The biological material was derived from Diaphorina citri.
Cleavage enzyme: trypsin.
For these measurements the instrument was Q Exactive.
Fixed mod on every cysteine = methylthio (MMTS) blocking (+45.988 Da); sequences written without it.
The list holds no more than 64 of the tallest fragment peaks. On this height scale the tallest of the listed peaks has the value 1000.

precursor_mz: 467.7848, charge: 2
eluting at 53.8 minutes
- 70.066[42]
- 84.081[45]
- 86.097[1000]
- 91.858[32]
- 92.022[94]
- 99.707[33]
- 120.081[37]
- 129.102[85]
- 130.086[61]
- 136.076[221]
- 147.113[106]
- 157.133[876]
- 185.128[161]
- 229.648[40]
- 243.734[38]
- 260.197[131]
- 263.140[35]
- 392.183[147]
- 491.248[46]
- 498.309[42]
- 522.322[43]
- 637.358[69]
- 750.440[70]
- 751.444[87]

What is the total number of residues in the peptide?
Number of residues: 8.

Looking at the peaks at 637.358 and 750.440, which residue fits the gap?
gap=113.082; residue=leucine or isoleucine (L/I); residue mass=113.084

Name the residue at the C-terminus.
K = lysine.

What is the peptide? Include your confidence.
AILDYVLK
Certainty: almost certain
Alternatives: none close

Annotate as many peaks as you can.
ion	m/z
imm. K-NH3	84.081
imm. L/I	86.097
y1-H2O	129.102
y1-NH3	130.086
imm. Y	136.076
y1	147.113
a2	157.133
b2	185.128
y2	260.197
internal-YV	263.140
internal-LDY	392.183
internal-LDYV	491.248
y5	637.358
y6	750.440